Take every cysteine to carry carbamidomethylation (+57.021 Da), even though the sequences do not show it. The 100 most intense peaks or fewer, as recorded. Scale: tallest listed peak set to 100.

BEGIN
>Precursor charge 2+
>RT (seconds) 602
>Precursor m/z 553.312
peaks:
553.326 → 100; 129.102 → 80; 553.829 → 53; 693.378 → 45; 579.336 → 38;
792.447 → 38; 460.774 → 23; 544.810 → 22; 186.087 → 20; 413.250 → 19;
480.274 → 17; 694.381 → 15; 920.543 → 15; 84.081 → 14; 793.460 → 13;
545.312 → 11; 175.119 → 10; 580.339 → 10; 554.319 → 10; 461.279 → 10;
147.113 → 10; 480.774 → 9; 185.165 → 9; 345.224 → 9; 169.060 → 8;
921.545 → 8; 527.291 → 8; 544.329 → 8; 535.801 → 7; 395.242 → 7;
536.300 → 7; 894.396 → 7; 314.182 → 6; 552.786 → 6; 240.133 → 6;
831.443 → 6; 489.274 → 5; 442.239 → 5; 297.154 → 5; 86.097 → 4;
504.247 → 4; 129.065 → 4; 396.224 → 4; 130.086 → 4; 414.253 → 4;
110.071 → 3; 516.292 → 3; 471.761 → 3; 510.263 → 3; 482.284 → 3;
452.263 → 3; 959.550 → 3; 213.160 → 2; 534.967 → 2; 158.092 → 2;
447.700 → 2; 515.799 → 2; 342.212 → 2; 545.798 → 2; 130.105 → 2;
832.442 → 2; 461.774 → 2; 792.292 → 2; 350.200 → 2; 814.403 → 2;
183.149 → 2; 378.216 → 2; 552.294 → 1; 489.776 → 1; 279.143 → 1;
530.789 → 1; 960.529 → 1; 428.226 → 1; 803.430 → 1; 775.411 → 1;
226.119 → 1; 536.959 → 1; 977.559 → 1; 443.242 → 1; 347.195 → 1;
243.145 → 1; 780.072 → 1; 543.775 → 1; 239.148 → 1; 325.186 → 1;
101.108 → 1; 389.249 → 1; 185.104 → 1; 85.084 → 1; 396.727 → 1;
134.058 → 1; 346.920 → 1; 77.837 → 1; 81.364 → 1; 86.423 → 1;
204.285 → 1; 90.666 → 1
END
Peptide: GQKVNPHGLR (fairly high)
PTMs: none; Monoisotopic mass: 1104.6152 Da; Cleavages seen: 7 of 9; Order taken from the database: G1-Q2, G8-L9
Identified fragments:
y6 693.378
y5 579.336
y7 792.447
y8^2 460.774
b2 186.087
b4 413.250
y6 13C 694.381
y8 920.543
K-NH3 immonium 84.081
y1 175.119
y5 13C 580.339
y8^2 13C 461.279
y3 345.224
b2-NH3 169.060
y8 13C 921.545
b5 527.291
b4-H2O 395.242
b3 314.182
b3-NH3 297.154
L/I immonium 86.097
b4-NH3 396.224
b4 13C 414.253
H immonium 110.071
y9-NH3^2 516.292
b5-NH3 510.263
y4 482.284
y8-NH3^2 452.263
a2 158.092
KVN internal 342.212
y6^2 347.195
K immonium 101.108
K-NH3 immonium 13C 85.084

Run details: The sample was digested using trypsin.